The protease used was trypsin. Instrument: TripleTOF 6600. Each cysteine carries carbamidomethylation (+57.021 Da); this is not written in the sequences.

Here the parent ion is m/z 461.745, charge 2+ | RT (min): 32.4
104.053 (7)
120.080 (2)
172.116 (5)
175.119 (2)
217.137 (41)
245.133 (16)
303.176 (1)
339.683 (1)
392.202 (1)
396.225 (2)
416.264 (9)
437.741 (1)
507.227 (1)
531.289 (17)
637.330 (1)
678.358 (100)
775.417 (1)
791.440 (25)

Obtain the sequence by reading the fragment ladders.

The precursor at m/z 461.745 with charge 2+ has a neutral mass of 921.475 Da.

With water plus a proton (19.018) as the starting point, the y ladder from the C-terminus reads:
y1 175.119: +156.101 = R
y2 303.176: +128.057 = Q
y3 416.264: +113.088 = L/I
y4 531.289: +115.025 = D
y5 678.358: +147.069 = F
y6 791.440: +113.082 = L/I
From the final y ion to the whole peptide (MH+): 131.04 = M

The b series goes from the N-terminus, and its starting value is a proton (1.007):
b2 245.133: +244.126 = tentatively F + P, or L/I + M, order unknown
b3 392.202: +147.069 = F
b4 507.227: +115.025 = D
From the end of the b ladder to the whole peptide (MH+, less water): 397.25 = an unresolved gap

The spectrum matches MLFDIQR, whose calculated mass is 921.474 Da. Note that the steps do not separate L from I.

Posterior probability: 0.99
Identified fragments: 104.053 [imm(M)], 120.080 [imm(F)], 175.119 [y1], 217.137 [a2], 245.133 [b2], 303.176 [y2], 339.683 [y5++], 392.202 [b3], 396.225 [y6++], 416.264 [y3], 507.227 [b4], 531.289 [y4], 678.358 [y5], 791.440 [y6]